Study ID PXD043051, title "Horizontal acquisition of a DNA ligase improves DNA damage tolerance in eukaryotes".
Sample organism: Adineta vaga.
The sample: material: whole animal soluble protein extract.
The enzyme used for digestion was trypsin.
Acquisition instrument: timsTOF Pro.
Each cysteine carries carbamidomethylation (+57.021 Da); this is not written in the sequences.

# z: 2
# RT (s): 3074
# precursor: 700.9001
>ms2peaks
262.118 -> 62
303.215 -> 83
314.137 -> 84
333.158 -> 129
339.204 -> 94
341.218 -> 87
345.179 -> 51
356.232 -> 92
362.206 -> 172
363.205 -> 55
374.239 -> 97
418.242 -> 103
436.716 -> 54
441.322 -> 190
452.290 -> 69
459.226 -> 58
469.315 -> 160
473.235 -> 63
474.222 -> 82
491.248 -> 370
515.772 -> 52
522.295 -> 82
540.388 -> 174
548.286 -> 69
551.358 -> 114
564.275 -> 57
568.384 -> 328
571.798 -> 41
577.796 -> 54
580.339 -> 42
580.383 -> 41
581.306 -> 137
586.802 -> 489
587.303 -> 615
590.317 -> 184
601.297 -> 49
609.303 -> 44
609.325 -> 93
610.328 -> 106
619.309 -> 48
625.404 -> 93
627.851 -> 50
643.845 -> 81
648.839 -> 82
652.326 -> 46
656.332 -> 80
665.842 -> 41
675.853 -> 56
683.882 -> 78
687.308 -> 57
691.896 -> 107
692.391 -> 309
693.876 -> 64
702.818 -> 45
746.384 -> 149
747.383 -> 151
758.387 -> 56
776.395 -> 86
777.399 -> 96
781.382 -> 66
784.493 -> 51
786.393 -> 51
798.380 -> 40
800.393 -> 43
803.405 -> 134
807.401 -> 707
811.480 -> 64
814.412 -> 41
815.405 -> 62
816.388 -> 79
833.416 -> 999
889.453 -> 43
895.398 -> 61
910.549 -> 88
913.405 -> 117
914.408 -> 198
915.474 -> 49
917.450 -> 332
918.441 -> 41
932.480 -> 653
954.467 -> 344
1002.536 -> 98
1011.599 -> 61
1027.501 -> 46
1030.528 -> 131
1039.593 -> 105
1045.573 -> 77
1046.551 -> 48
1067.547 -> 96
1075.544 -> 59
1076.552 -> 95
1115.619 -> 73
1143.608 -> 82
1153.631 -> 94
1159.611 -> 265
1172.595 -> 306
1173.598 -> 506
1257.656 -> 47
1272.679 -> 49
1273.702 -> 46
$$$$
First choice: KLNLVGWVENTK, probability 99%
Modified residues: none | Formula: C64H105N17O18 | Calculated monoisotopic mass: 1399.7823 Da | Precursor error: +2.4 ppm | Intensity explained: 42% | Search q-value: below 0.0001 | Source protein: acylphosphatase (XAT740_LOCUS37675, A0A815QME5) | Observed mass: 1399.786 Da
Annotated peaks: y7 (833.42) | y8 (932.48) | y4 (491.25) | b5 (568.38) | prec-NH3 2+ (692.39) | y10 (1159.61) | a4 (441.32) | y5 (590.32) | a5 (540.39) | y3 (362.21) | b4 (469.32) | b5-NH3 (551.36) | prec-H2O 2+ (691.90) | b9 (1039.59) | b3-NH3 (339.20) | b10 (1153.63) | b6 (625.40) | b3 (356.23) | b8 (910.55) | int LNL (341.22) | y6 (776.40) | y4-NH3 (474.22) | y7-NH3 (816.39) | y9 (1045.57) | b4-NH3 (452.29) | b7 (811.48) | y4-H2O (473.24) | y7-H2O (815.41) | a9 (1011.60) | y6-H2O (758.39) | y3-NH3 (345.18) | b11 2+ (627.85) | y8-NH3 (915.47) | y11 (1272.68) | y10-NH3 2+ (571.80)